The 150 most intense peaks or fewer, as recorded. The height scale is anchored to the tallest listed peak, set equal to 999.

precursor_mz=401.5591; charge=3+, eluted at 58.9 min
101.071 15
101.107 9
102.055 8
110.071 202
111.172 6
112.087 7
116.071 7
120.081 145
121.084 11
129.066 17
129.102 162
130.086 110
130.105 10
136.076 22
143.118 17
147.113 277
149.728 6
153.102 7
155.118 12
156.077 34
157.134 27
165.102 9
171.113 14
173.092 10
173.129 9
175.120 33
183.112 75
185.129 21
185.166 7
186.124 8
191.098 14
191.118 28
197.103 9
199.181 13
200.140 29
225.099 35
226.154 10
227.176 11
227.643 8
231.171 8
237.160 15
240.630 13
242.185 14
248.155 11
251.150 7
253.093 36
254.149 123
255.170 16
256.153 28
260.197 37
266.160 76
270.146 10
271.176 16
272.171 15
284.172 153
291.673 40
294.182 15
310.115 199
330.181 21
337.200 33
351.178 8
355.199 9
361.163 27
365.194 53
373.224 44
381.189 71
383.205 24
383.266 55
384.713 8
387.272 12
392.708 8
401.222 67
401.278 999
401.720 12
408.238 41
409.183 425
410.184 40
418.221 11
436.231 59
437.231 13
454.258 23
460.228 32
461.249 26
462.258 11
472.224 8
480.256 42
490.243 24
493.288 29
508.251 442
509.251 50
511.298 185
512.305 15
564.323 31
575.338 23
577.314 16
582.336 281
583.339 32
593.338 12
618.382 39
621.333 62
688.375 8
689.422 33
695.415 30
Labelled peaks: y1 at 147.113 | y2 at 284.172 | y4²⁺ at 227.643 | y5 at 511.298 | y5²⁺ at 256.153 | y6 at 582.336 | y6²⁺ at 291.673 | y7 at 695.415 | b2 at 253.093 | b3 at 310.115 | b4 at 409.183 | b5 at 508.251 | b6 at 621.333 | y1-H2O at 129.102 | y1-NH3 at 130.086 | y2-H2O at 266.160 | b5-H2O at 490.243 | a2 at 225.099 | a4 at 381.189 | a5 at 480.256 | a6 at 593.338 | int. AG-CO at 101.071 | int. AG at 129.066 | int. GI-CO at 143.118 | int. IA-CO at 157.134 | int. GI at 171.113 | int. IA at 185.129 | int. IH at 251.150 | int. GGIH at 365.194 | int. VVIA at 383.266 | immonium K at 101.107 | immonium H at 110.071 | y1-H2O iso1 at 130.105 | b4 iso1 at 410.184 | b5 iso1 at 509.251 | y5 iso1 at 512.305 | y6 iso1 at 583.339
Candidate: (+27.99)-SHGVVIAGGIHK - 90%
Modified residues: formylation on the N-terminus
Theoretical neutral mass: 1201.6568 Da
Mass error: -1.1 ppm
Bonds covered: 9 of 11
From protein: Alanine--glyoxylate aminotransferase 1 (AGX1, P43567)
Taxon: Saccharomyces cerevisiae
Measured neutral mass: 1201.655 Da
Residues the ladder does not order: S1-H2, G9-I10

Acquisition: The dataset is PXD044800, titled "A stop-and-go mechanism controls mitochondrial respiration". The origin of the sample is Saccharomyces cerevisiae. Experimental condition: material: mitochondria. Digestion: trypsin. The instrument used was Orbitrap Exploris 480.